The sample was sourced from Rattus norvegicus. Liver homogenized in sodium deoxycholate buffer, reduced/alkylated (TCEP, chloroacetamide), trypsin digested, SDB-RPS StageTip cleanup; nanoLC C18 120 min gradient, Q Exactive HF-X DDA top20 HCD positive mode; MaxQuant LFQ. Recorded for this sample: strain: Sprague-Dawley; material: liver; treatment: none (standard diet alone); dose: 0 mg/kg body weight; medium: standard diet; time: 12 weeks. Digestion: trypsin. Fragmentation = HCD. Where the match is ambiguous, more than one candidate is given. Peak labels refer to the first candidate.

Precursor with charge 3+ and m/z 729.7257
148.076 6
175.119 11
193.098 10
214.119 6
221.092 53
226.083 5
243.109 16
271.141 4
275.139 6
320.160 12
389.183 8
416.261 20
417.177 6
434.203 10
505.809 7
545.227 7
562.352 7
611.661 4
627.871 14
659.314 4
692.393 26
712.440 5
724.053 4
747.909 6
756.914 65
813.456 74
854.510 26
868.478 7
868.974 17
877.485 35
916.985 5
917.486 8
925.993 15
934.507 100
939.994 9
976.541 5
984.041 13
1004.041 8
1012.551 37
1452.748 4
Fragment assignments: y(16)²⁺ 934.507 | y(14)²⁺ 813.456 | y(13)²⁺ 756.914 | b(2) 221.092 | y(18)²⁺ 1012.551 | y(15)²⁺ 877.485 | y(8) 854.510 | y(12)²⁺ 692.393 | y(4) 416.261 | y(15)-NH3²⁺ 868.974 | internal-NQ 243.109 | y(16)-NH3²⁺ 925.993 | y(11)²⁺ 627.871 | y(17)²⁺ 984.041 | b(3) 320.160 | y(1) 175.119 | a(2) 193.098 | b(4) 434.203 | y(18)-NH3²⁺ 1004.041 | y(10)²⁺ 562.352 | y(9)²⁺ 505.809 | y(15)-H2O²⁺ 868.478 | y(13)-H2O²⁺ 747.909 | b(4)-NH3 417.177 | internal-VN 214.119 | internal-GVN 271.141 | parent-NH3³⁺ 724.053
Likeliest peptide: YGVNQLEEMLRPLVEAGLR
ID confidence: 0.99
Modified residues: none; Formula: C96H159N27O29S; Calculated monoisotopic mass: 2186.1518 Da; Mass error: +1.6 ppm; Protein match: Delta-aminolevulinic acid dehydratase (Alad, P06214); Neutral mass: 2186.155 Da; Order not shown by the fragments: P12-E15, A16-L18